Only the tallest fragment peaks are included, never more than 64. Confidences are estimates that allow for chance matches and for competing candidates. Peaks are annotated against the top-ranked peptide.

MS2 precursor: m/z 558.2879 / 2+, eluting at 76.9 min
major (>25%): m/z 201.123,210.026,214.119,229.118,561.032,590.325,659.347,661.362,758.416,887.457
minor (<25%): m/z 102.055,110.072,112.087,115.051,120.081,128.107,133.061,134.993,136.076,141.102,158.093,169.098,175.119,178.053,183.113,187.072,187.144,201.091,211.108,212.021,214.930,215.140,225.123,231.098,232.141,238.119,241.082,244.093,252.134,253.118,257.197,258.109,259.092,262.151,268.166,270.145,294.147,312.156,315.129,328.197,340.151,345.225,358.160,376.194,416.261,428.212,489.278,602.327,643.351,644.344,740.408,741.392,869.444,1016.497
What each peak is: no assignments
Leading candidate: none found
Neutral mass: 1114.561 Da

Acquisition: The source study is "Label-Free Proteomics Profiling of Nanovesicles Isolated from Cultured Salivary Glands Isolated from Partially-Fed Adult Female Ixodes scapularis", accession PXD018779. Species: Ixodes scapularis. Proteins were digested with trypsin. Data were collected on Q Exactive HF.